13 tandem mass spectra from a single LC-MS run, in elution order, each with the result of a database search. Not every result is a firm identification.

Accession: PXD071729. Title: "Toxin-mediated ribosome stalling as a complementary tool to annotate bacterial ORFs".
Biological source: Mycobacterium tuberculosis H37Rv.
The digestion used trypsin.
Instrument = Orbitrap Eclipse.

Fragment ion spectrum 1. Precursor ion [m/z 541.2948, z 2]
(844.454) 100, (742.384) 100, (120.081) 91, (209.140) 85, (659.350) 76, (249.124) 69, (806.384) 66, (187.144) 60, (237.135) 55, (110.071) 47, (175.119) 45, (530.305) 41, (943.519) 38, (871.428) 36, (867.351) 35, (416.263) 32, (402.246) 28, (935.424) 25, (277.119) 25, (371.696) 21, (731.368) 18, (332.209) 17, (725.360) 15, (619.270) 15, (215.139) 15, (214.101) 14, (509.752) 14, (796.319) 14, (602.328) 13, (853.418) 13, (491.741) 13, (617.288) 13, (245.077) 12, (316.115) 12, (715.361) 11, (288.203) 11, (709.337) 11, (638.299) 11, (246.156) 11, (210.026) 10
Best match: HVLEADAAVR via the M+1 peak
Chance of being right: 0.99
Precursor neutral mass: 1080.575 Da (M+1 peak); Order taken from the database: A5-D6, A7-V9
Peak annotations: 110.071 = immonium H, 175.119 = y1, 209.140 = a2, 237.135 = b2, 316.115 = internal EAD, 332.209 = b3-H2O, 416.263 = y4, 602.328 = y6, 731.368 = y7, 844.454 = y8, 943.519 = y9

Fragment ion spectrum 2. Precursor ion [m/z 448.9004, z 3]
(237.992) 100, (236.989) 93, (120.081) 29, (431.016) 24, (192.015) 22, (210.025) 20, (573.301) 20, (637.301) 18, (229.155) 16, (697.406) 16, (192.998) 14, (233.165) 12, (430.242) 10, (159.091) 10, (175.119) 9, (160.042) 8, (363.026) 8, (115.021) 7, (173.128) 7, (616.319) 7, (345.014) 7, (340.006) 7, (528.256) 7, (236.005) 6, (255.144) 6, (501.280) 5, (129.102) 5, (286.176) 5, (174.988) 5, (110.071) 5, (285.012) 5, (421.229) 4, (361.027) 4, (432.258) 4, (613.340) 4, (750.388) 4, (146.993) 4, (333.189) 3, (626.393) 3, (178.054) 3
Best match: QRENLSWSAPR via the M+1 peak
Chance of being right: 0.75
Close rivals: something else (0.25)
Precursor neutral mass: 1343.679 Da (M+1 peak)
Peak annotations: 159.091 = immonium W, 175.119 = y1, 255.144 = y2-NH3, 430.242 = y4, 528.256 = b4, 616.319 = y5

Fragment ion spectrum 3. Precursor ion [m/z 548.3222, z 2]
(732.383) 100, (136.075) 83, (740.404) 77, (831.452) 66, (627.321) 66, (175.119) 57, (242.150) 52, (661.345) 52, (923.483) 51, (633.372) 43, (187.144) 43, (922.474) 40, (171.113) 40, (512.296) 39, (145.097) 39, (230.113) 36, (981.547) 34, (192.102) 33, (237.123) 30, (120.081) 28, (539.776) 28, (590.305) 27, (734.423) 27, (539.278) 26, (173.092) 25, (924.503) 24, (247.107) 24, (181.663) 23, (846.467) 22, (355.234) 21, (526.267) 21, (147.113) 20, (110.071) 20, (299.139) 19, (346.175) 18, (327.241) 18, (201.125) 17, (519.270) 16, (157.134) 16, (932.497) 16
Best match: IGALIDTVHR via the M+1 peak
Chance of being right: 0.99
Precursor neutral mass: 1094.630 Da (M+1 peak); Order taken from the database: T7-H9
Peak annotations: 110.071 = immonium H, 171.113 = b2, 175.119 = y1, 242.150 = b3, 327.241 = a4, 355.234 = b4, 512.296 = y4, 627.321 = y5, 740.404 = y6, 981.547 = y9

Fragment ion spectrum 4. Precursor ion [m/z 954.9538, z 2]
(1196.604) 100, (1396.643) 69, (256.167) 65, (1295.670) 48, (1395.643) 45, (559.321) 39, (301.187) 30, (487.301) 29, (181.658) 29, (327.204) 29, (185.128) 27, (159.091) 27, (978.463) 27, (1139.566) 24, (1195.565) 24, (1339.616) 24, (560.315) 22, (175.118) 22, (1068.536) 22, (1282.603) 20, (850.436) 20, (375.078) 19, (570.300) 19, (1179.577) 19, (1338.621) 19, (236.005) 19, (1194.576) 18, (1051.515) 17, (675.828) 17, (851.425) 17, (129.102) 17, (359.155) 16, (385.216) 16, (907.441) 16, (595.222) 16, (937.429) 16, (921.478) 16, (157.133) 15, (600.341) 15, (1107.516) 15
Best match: LAAAWGGSGSEAYQ[Deamidated]GVQQK
Chance of being right: 0.70
Close rivals: LAAAWGGSGSEAYQGVQQ[Deamidated]K (0.05); something else (0.25)
Precursor neutral mass: 1907.893 Da
Peak annotations (best match): 129.102 = y1-H2O, 157.133 = a2, 159.091 = immonium W, 185.128 = b2, 256.167 = b3, 327.204 = b4, 559.321 = y5, 570.300 = b6, 851.425 = y7, 1051.515 = y9, 1195.565 = y11, 1282.603 = y12, 1339.616 = y13, 1396.643 = y14

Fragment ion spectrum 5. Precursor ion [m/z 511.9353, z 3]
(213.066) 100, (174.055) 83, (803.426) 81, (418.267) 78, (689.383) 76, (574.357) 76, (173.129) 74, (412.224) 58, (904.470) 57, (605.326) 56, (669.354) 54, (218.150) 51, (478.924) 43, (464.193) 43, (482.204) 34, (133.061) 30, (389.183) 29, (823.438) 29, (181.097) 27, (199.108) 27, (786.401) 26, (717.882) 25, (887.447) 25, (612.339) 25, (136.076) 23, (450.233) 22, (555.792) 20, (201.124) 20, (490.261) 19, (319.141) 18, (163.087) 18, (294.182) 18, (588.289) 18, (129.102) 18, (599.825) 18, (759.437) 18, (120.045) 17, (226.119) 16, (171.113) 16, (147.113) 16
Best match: W[Trp->Kynurenin]GAPTITNDGVSIAK
Chance of being right: 0.90
Precursor error: +0.4 ppm; Precursor neutral mass: 1532.784 Da; Order taken from the database: W1-A3, P4-I6, G10-V11, S12-I13
Peak annotations: 129.102 = y1-H2O, 147.113 = y1, 163.087 = a1, 201.124 = y2-NH3, 218.150 = y2, 226.119 = internal GAP, 319.141 = b3, 418.267 = y4, 574.357 = y6, 599.825 = y12-NH3^2, 689.383 = y7, 786.401 = y8-NH3, 803.426 = y8, 887.447 = y9-NH3, 904.470 = y9

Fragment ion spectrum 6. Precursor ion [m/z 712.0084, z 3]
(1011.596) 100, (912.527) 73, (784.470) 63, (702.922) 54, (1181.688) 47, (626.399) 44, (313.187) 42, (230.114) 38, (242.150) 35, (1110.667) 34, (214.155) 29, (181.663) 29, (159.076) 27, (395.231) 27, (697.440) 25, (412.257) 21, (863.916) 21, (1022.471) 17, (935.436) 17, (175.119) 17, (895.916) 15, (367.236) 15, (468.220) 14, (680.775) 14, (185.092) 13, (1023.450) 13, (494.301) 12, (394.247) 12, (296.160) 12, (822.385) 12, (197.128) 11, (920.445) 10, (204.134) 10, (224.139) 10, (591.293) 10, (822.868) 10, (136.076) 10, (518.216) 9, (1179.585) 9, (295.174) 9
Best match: TGALFAADHAGVSPDIM[Oxidation]C[Carbamidomethyl]VGK via the M+1 peak
Chance of being right: 0.90
Precursor neutral mass: 2133.003 Da (M+1 peak); Order taken from the database: T1-G2, A6-V12, P14-V19, G20-K21
Peak annotations: 159.076 = b2, 204.134 = y2, 230.114 = b3, 468.220 = y8^2, 822.385 = y16^2, 863.916 = y17-CH4SO^2, 895.916 = y17^2, 935.436 = y8, 1022.471 = y9

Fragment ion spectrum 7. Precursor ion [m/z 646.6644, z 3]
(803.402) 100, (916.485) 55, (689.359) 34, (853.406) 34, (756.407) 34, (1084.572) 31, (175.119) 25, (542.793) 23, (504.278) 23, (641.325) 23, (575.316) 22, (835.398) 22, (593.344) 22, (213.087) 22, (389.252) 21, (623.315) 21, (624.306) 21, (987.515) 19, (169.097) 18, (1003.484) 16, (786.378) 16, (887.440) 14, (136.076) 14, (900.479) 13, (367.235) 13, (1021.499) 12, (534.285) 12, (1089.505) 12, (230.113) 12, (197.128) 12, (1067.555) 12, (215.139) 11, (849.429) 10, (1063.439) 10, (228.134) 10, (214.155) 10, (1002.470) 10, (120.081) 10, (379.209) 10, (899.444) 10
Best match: QLGLNDPDPALNNADTIR via the M+1 peak
Chance of being right: 0.99
Precursor neutral mass: 1936.971 Da (M+1 peak); Order taken from the database: Q1-D6, P7-D8, T16-I17
Peak annotations: 169.097 = internal PA, 175.119 = y1, 197.128 = internal TI-H2O, 213.087 = internal DP, 214.155 = a2, 215.139 = internal TI, 228.134 = internal LN, 389.252 = y3, 504.278 = y4, 542.793 = y10^2, 575.316 = y5, 623.315 = b6-H2O, 624.306 = b6-NH3, 641.325 = b6, 689.359 = y6, 786.378 = y7-NH3, 803.402 = y7, 835.398 = b8-H2O, 853.406 = b8, 916.485 = y8, 987.515 = y9, 1003.484 = b10-H2O, 1021.499 = b10, 1067.555 = y10-NH3, 1084.572 = y10

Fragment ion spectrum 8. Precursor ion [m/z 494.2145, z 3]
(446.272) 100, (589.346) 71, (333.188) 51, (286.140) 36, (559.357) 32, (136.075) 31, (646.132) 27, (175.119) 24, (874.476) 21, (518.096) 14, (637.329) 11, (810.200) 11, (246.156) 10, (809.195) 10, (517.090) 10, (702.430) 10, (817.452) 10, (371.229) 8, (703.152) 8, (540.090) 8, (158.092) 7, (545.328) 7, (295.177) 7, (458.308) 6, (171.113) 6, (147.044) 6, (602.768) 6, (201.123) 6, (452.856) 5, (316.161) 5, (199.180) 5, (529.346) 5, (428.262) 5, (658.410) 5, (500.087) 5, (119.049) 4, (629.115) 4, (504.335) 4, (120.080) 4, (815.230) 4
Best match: YNGEEYLILSAR and an iron(III) ion in place of three protons (+52.911 Da), position not fixed by the fragments
Chance of being right: 0.90
Precursor neutral mass: 1479.622 Da
Peak annotations: 136.075 = immonium Y, 158.092 = y1-NH3, 175.119 = y1, 201.123 = internal LS, 246.156 = y2, 316.161 = y3-NH3, 333.188 = y3, 428.262 = y4-H2O, 446.272 = y4, 517.090 = b4, 559.357 = y5, 646.132 = b5, 809.195 = b6

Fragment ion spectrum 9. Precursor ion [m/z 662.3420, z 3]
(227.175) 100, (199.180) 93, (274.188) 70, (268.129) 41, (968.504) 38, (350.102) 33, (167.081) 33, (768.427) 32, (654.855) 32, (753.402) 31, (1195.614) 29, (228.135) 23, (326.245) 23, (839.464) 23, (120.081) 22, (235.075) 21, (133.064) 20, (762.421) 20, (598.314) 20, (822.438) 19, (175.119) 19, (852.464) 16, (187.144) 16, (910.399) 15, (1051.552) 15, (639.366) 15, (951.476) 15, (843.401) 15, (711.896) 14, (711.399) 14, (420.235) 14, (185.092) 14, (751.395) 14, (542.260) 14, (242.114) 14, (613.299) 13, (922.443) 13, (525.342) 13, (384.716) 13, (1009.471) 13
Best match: M[Oxidation]SDLTLLGSAQVNHLDVR
Chance of being right: 0.99
Precursor error: -0.3 ppm; Precursor neutral mass: 1984.004 Da; Order taken from the database: M1-S2, L4-T5, G8-S9, A10-Q11, H14-D16
Peak annotations: 175.119 = y1, 235.075 = b2, 274.188 = y2, 350.102 = b3, 598.314 = y11^2, 639.366 = y5, 654.855 = y12^2, 711.399 = y13^2, 711.896 = y13^2 13C, 753.402 = y6, 852.464 = y7, 1051.552 = y9, 1195.614 = y11

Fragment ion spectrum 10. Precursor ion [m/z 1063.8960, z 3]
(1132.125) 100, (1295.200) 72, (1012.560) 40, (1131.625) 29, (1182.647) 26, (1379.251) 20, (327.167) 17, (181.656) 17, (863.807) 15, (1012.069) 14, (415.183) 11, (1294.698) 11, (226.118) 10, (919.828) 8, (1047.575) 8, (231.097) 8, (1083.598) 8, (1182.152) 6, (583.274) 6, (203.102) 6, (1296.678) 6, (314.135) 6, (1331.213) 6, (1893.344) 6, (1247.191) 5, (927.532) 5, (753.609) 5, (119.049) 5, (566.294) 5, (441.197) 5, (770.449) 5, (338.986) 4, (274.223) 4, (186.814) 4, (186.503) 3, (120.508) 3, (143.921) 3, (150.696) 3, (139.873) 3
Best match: TETTPAPQTPAAPAGPAQSFVLERPIQTVGR via the M+1 peak
Chance of being right: 0.55
Close rivals: something else (0.45)
Precursor neutral mass: 3188.666 Da (M+1 peak)
Peak annotations: 203.102 = a2, 226.118 = internal PAG, 231.097 = b2, 314.135 = b3-H2O, 327.167 = internal PQT, 415.183 = b4-H2O, 566.294 = internal PQTPAA, 583.274 = b6-H2O, 770.449 = y7, 1012.069 = y19^2, 1047.575 = y20^2, 1131.625 = y22^2, 1132.125 = y22^2 13C, 1182.152 = y23^2, 1182.647 = y23^2 13C, 1294.698 = y25^2, 1295.200 = y25^2 13C

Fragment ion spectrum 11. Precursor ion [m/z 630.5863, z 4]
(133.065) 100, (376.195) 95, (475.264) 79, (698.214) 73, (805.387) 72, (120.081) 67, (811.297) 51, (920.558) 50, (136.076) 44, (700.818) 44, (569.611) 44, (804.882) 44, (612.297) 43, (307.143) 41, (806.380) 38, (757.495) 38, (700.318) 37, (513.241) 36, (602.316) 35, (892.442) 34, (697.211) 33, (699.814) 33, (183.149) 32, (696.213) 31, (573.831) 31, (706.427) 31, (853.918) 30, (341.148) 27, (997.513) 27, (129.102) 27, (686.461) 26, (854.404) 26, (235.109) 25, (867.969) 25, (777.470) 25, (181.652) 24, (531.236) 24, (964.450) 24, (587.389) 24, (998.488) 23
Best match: GHLVSVLAPASPHAALPDYFVSGGR via the M+1 peak
Chance of being right: 0.50
Close rivals: something else (0.50)
Precursor neutral mass: 2518.316 Da (M+1 peak)
Peak annotations: 120.081 = immonium F, 136.076 = immonium Y, 376.195 = y4, 475.264 = y5, 706.427 = b7, 777.470 = b8

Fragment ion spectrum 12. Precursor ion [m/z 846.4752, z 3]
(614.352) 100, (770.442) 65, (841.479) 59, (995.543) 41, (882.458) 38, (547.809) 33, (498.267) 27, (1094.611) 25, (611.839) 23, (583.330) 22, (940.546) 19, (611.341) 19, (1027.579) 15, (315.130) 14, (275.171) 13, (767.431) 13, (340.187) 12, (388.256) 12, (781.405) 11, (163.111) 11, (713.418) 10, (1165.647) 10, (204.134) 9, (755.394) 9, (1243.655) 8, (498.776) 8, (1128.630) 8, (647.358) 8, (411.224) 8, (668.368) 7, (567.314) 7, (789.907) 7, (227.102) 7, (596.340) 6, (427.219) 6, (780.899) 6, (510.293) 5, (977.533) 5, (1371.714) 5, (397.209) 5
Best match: ARGDIAPGAAIVESTGGTLGLGLALAGK via the M+1 peak
Chance of being right: 0.60
Close rivals: something else (0.40)
Precursor neutral mass: 2536.404 Da (M+1 peak)
Peak annotations: 204.134 = y2, 275.171 = y3, 388.256 = y4, 611.341 = b13^2, 611.839 = b13^2 13C

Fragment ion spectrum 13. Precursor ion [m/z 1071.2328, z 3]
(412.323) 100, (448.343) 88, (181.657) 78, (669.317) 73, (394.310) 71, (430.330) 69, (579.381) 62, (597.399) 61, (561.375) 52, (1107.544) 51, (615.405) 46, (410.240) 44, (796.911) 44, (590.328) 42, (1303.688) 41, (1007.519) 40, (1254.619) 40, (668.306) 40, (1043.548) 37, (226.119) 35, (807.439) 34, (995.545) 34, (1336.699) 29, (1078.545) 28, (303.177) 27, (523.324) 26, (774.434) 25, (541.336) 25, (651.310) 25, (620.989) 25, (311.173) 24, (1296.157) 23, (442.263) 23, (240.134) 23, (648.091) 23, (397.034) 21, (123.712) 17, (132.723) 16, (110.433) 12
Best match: AVASVLPGTGAAPALAAEAPGALFGEM[Oxidation]ALSSLAGR via the M+1 peak
Chance of being right: 0.60
Close rivals: something else (0.40)
Precursor neutral mass: 3210.677 Da (M+1 peak)
Peak annotations: 226.119 = internal APG, 240.134 = internal AAP, 303.177 = y3, 311.173 = b4-H2O, 410.240 = b5-H2O, 523.324 = b6-H2O, 541.336 = b6, 590.328 = y6, 774.434 = y8, 796.911 = y16^2, 995.545 = b12, 1043.548 = y11-CH4SO, 1107.544 = y11, 1254.619 = y12